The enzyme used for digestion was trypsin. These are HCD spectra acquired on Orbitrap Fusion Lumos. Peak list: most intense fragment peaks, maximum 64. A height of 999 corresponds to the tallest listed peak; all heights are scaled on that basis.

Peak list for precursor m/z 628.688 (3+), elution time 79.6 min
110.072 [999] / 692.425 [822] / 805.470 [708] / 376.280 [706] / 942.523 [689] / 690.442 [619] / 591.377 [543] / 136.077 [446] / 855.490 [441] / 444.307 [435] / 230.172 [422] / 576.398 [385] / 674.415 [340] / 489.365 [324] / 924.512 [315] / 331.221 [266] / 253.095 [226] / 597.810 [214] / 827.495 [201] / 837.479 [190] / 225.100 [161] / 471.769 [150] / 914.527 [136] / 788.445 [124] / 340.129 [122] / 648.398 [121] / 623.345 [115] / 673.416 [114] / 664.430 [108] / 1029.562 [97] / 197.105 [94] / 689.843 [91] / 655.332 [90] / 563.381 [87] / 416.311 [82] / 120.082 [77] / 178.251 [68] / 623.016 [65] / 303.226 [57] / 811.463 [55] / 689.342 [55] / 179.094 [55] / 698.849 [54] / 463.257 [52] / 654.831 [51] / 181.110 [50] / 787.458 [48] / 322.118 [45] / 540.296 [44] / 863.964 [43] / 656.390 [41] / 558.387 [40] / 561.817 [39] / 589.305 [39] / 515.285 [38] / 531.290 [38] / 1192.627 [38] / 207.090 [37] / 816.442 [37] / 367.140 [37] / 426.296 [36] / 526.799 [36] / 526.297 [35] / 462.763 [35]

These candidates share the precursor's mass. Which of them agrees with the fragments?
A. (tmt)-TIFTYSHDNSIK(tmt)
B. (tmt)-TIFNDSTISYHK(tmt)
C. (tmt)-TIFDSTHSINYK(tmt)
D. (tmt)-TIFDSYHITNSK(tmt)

Best fit: A
Matched b and y ions: 18 for A, 4 for B, 4 for C and 4 for D.

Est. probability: 99%
Annotated peaks:
* 110.072 = imm. H
* 692.425 = b4
* 805.470 = y5
* 376.280 = y1
* 942.523 = b6
* 690.442 = y4
* 591.377 = b3
* 136.077 = imm. Y
* 855.490 = b5
* 444.307 = b2
* 230.172 = intact tag
* 576.398 = y3
* 674.415 = b4-H2O
* 489.365 = y2
* 924.512 = b6-H2O
* 331.221 = b1
* 253.095 = int HD
* 597.810 = b8++
* 827.495 = a5
* 837.479 = b5-H2O
* 225.100 = int SH
* 471.769 = y6++
* 914.527 = a6
* 788.445 = y5-NH3
* 340.129 = int SHD
* 623.345 = precursor-NH3+++ isotope
* 673.416 = y4-NH3
* 664.430 = a4
* 1029.562 = y7
* 197.105 = int SH-CO
* 689.843 = b10-H2O++ isotope
* 563.381 = a3
* 416.311 = a2
* 120.082 = imm. F
* 623.016 = precursor-NH3+++
* 303.226 = a1
* 689.342 = b10-H2O++
* 463.257 = y6-NH3++
* 654.831 = b9++
* 787.458 = y5-H2O
* 322.118 = int SHD-H2O
* 540.296 = b7++
* 558.387 = y3-H2O
* 515.285 = y7++
* 531.290 = b7-H2O++
* 1192.627 = y8
* 207.090 = int SH-H2O
* 367.140 = int HDN
* 426.296 = b2-H2O
* 462.763 = y6-H2O++